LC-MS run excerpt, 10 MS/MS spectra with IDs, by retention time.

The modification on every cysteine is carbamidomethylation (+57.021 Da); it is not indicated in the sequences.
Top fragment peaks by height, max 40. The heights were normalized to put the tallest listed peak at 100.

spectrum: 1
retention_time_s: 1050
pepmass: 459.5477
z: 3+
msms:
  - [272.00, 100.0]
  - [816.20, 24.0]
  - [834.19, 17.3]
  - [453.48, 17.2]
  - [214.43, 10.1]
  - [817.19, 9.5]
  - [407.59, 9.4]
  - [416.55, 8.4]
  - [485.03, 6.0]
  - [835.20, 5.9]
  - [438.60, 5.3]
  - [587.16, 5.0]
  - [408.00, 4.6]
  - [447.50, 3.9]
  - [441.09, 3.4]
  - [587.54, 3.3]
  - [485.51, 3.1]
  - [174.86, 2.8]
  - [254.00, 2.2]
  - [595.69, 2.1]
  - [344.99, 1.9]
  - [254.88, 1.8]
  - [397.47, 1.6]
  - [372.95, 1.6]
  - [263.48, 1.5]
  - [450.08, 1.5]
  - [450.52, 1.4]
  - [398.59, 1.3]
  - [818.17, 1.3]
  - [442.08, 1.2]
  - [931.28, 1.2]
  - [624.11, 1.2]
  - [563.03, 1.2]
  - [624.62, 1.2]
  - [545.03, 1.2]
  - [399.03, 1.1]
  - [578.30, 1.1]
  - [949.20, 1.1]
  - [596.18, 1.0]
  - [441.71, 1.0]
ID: EGGFGDRDDRPR
Posterior probability: 99%
Other candidates: none in contention
Peaks accounted for: 272.00 is y2, 816.20 is b8-H2O, 834.19 is b8, 453.48 is prec-H2O^3, 214.43 is y3^2, 817.19 is b8-H2O M+1, 407.59 is y6^2, 416.55 is y11^3, 835.20 is b8 M+1, 174.86 is y1, 254.00 is y2-H2O, 595.69 is y10^2

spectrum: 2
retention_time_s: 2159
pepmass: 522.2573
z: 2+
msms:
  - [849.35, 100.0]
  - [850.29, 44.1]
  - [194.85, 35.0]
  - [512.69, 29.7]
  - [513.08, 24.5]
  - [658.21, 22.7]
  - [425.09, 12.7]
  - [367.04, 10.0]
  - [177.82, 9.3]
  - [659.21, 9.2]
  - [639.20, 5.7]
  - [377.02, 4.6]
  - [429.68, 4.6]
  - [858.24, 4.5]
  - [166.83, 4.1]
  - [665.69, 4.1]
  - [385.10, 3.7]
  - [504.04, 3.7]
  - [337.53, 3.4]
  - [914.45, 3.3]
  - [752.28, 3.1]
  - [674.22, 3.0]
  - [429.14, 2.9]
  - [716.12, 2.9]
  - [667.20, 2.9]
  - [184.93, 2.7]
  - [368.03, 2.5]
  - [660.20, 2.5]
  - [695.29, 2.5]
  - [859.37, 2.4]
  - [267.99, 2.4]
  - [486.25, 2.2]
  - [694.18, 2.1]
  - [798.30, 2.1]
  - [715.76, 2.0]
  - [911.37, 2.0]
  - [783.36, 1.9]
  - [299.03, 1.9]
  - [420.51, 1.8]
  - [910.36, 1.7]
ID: GHPLFDMAR
Posterior probability: 99%
Other candidates: none in contention
Peaks accounted for: 849.35 is y7, 850.29 is y7 M+1, 194.85 is b2, 513.08 is prec-H2O^2, 425.09 is y7^2, 377.02 is y3, 752.28 is y6, 667.20 is b6, 798.30 is b7

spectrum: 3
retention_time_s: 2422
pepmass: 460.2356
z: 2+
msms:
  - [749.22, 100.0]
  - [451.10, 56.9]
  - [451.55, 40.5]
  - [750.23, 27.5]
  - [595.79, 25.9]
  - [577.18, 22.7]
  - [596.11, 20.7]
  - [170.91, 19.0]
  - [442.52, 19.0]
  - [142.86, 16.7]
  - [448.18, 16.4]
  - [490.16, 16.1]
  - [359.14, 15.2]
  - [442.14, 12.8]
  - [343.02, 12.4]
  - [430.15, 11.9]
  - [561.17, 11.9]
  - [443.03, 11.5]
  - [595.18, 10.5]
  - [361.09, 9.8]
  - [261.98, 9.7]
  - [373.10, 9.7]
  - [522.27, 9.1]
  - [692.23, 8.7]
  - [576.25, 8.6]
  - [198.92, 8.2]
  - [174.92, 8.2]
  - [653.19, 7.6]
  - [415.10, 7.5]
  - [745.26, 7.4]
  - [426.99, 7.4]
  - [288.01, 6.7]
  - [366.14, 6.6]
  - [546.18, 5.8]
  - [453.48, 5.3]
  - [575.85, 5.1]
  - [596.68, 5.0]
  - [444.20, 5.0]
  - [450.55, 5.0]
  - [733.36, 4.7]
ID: GLGDSMALR
Posterior probability: 99%
Other candidates: none in contention
Peaks accounted for: 749.22 is y7, 451.10 is prec-H2O^2, 750.23 is y7 M+1, 577.18 is y5, 170.91 is b2, 490.16 is y4, 359.14 is y3, 343.02 is b4, 430.15 is b5, 561.17 is b6, 692.23 is y6, 174.92 is y1, 745.26 is b8, 288.01 is y2, 366.14 is y7-H2O^2

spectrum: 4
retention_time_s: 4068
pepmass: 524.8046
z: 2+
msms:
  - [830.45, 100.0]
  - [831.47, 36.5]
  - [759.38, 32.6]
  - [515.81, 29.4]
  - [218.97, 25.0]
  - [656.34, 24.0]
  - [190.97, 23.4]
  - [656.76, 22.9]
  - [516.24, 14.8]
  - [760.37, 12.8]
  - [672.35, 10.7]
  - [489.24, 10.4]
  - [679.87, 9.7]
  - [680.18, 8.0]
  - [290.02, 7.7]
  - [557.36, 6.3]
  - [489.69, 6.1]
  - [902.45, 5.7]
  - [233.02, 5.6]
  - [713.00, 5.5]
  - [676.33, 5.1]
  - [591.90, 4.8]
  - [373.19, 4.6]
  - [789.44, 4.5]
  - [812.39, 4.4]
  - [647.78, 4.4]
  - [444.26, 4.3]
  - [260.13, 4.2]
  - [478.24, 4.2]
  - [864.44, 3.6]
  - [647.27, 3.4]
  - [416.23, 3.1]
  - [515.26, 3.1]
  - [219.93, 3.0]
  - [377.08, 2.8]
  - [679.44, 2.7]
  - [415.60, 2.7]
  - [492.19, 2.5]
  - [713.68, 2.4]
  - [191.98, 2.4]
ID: AFASDIALLK
Posterior probability: 99%
Other candidates: none in contention
Peaks accounted for: 830.45 is y8, 831.47 is y8 M+1, 759.38 is y7, 515.81 is prec-H2O^2, 218.97 is b2, 190.97 is a2, 760.37 is y7 M+1, 672.35 is y6, 489.24 is y9^2, 290.02 is b3, 557.36 is y5, 902.45 is b9, 676.33 is b7, 373.19 is y3, 789.44 is b8, 812.39 is y8-H2O, 444.26 is y4, 260.13 is y2, 377.08 is b4, 492.19 is b5

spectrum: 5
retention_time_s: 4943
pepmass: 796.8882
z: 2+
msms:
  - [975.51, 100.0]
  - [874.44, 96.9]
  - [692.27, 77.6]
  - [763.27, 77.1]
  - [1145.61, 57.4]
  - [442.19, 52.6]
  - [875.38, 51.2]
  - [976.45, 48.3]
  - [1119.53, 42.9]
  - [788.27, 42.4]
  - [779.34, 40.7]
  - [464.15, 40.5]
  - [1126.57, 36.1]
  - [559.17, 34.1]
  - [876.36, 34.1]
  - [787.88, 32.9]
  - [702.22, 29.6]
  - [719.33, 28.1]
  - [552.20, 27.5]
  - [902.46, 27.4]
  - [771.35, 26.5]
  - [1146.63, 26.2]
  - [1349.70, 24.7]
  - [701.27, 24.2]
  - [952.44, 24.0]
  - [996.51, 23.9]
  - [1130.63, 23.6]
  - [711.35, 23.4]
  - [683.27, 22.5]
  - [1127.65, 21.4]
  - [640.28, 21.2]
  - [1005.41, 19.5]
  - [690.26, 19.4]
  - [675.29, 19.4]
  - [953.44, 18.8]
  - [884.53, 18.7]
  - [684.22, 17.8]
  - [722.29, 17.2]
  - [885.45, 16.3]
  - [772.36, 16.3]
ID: NEGFGLTPLEAMASR
Posterior probability: 90%
Other candidates: none in contention
Peaks accounted for: 975.51 is y9, 874.44 is y8, 1145.61 is y11, 875.38 is y8 M+1, 976.45 is y9 M+1, 788.27 is prec-H2O^2, 464.15 is y4, 702.22 is b7-NH3, 719.33 is b7, 1146.63 is y11 M+1, 1349.70 is y13, 701.27 is b7-H2O, 675.29 is y13^2

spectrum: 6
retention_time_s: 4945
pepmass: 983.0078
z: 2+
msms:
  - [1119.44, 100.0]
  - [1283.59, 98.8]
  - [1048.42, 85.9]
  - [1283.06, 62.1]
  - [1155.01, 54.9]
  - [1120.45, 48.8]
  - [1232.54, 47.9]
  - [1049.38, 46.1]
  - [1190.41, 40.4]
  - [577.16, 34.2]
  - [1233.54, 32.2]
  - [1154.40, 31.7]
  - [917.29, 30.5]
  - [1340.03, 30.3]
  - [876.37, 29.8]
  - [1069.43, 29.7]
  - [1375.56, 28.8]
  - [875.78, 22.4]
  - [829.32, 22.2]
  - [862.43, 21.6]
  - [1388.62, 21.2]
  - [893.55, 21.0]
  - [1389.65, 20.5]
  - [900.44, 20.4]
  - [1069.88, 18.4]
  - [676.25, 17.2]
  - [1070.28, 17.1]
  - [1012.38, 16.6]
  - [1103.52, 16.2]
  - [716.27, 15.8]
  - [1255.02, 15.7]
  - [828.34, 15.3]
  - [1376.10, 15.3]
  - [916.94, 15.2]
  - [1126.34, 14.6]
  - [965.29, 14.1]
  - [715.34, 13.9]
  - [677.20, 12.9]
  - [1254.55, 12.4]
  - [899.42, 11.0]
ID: TIYQNLIAGEWVGSNATK
Posterior probability: 90%
Other candidates: none in contention
Peaks accounted for: 1119.44 is y11, 1048.42 is y10, 1120.45 is y11 M+1, 1232.54 is y12, 1049.38 is y10 M+1, 577.16 is y6, 1233.54 is y12 M+1, 917.29 is b8, 876.37 is y16^2, 829.32 is b7-NH3, 862.43 is y8, 1388.62 is b12, 1389.65 is b12 M+1, 900.44 is b8-NH3, 676.25 is y7, 1103.52 is b10, 716.27 is b6-NH3, 828.34 is b7-H2O, 715.34 is b6-H2O, 899.42 is b8-H2O

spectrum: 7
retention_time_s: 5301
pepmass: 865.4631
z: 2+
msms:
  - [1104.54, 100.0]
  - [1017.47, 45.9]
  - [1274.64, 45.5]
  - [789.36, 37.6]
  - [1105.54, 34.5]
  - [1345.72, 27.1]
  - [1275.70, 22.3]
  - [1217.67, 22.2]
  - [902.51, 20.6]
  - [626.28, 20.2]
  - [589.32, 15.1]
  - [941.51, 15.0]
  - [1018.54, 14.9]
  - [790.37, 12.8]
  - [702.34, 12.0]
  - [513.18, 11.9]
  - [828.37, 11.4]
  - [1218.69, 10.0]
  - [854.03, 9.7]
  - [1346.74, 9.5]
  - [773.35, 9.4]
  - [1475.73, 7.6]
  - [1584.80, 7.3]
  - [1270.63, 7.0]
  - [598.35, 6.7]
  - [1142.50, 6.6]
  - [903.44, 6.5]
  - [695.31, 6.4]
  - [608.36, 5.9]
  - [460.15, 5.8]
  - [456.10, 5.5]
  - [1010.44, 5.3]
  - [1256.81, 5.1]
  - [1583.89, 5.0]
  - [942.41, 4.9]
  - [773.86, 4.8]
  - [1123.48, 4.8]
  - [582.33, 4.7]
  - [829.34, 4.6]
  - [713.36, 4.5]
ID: LAAEAGLSDLSLEDVVK
Posterior probability: 99%
Other candidates: none in contention
Peaks accounted for: 1104.54 is y10, 1017.47 is y9, 1274.64 is y12, 789.36 is y7, 1105.54 is y10 M+1, 1345.72 is y13, 1275.70 is y12 M+1, 1217.67 is y11, 902.51 is y8, 626.28 is b7, 589.32 is y5, 941.51 is b10, 1018.54 is y9 M+1, 790.37 is y7 M+1, 702.34 is y6, 513.18 is b6, 828.37 is b9, 1218.69 is y11 M+1, 1346.74 is y13 M+1, 773.35 is y15^2, 1270.63 is b13, 598.35 is a7, 903.44 is y8 M+1, 695.31 is b8-H2O, 608.36 is b7-H2O, 460.15 is y4, 456.10 is b5, 1010.44 is b11-H2O, 1583.89 is b16, 942.41 is b10 M+1, 1123.48 is b12-H2O, 829.34 is b9 M+1, 713.36 is b8

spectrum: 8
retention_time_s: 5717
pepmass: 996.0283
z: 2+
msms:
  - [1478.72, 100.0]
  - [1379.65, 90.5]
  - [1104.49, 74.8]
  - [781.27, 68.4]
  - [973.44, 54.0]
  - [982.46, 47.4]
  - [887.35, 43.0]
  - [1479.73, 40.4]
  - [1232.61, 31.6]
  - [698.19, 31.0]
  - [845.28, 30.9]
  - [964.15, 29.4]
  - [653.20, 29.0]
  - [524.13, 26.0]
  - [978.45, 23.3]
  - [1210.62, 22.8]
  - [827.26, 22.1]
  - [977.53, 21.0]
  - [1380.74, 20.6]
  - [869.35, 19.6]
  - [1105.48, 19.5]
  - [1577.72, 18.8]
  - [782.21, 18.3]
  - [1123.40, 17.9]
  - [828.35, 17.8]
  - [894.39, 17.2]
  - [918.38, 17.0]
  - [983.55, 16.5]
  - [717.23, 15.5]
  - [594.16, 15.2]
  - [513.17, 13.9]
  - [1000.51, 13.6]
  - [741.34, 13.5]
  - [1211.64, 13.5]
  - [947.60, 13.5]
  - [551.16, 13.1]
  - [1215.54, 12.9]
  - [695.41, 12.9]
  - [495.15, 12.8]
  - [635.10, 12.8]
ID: LGATAVVM[+15.9949]QLPIGAETEFK
Posterior probability: 99%
Other candidates: none in contention
Peaks accounted for: 1478.72 is y13, 1379.65 is y12, 1104.49 is y10, 781.27 is y7, 982.46 is b10-H2O, 887.35 is b9, 1479.73 is y13 M+1, 1232.61 is y11, 653.20 is y5, 524.13 is y4, 1210.62 is b12, 1380.74 is y12 M+1, 869.35 is b9-H2O, 1105.48 is y10 M+1, 1577.72 is y14, 782.21 is y7 M+1, 894.39 is y8, 983.55 is b10-H2O M+1, 594.16 is b7-H2O, 513.17 is b6, 1000.51 is b10, 741.34 is b8-H2O, 1211.64 is b12 M+1, 1215.54 is y11-NH3, 495.15 is b6-H2O

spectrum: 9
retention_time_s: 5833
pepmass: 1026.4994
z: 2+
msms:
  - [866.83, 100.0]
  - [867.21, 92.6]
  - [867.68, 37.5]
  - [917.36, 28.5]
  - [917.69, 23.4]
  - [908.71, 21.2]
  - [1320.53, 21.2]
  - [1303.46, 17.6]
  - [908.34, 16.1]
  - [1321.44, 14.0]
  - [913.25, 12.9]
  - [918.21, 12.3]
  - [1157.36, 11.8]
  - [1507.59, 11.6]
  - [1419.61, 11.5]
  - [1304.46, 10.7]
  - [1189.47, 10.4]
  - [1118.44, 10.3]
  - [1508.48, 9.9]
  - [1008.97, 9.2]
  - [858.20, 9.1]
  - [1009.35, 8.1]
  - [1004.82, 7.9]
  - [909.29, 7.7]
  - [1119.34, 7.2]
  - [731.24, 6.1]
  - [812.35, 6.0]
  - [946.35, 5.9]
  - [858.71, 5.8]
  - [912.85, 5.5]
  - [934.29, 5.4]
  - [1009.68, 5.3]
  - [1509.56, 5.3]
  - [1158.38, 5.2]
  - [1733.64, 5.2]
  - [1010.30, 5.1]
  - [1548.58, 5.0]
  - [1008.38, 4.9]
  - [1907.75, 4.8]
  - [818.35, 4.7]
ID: FATPQGFNAGDQFFTYLK
Posterior probability: 90%
Other candidates: none in contention
Peaks accounted for: 866.83 is y15^2, 917.69 is y16^2, 1303.46 is y11, 908.34 is y16-H2O^2, 1507.59 is y13, 1304.46 is y11 M+1, 1189.47 is y10, 1118.44 is y9, 1508.48 is y13 M+1, 1119.34 is y9 M+1, 731.24 is b7-H2O, 946.35 is y7, 934.29 is b9, 818.35 is y6

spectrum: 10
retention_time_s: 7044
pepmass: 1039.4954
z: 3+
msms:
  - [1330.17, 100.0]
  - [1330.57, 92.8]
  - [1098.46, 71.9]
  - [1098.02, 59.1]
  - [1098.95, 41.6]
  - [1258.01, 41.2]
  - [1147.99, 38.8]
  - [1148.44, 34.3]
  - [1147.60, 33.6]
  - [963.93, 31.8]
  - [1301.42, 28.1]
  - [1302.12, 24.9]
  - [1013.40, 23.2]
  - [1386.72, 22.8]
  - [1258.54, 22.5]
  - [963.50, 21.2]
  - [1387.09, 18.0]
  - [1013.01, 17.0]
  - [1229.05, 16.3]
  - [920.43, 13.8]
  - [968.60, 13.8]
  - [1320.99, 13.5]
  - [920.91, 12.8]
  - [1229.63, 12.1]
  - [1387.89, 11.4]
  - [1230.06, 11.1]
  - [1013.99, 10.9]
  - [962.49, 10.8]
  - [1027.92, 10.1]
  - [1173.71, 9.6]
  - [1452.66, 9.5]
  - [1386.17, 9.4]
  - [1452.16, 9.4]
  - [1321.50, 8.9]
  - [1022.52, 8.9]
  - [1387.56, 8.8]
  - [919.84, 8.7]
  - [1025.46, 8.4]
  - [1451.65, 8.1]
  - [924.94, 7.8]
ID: ITMIGSGYVGLVSGVCFADFGHDVICVDK
Posterior probability: 90%
Other candidates: none in contention
Peaks accounted for: 1098.46 is y20^2, 1258.01 is y23^2, 1147.99 is y21^2, 1301.42 is y24^2, 1013.40 is y18^2, 963.50 is y17^2, 1229.05 is y22^2, 1173.71 is b12-H2O, 1386.17 is y26^2, 1452.16 is y27^2, 919.84 is y16^2, 1025.46 is y9-NH3, 924.94 is y26^3

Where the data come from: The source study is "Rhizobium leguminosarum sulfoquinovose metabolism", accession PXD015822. Taxonomy: Rhizobium cf. leguminosarum. Recorded for this sample: material: whole cell lysate; treatment: sulfoquinovose. The proteins underwent trypsin digestion. Acquired on LTQ Orbitrap Elite with CID. Low-resolution MS/MS; allow 0.5 m/z on fragment masses.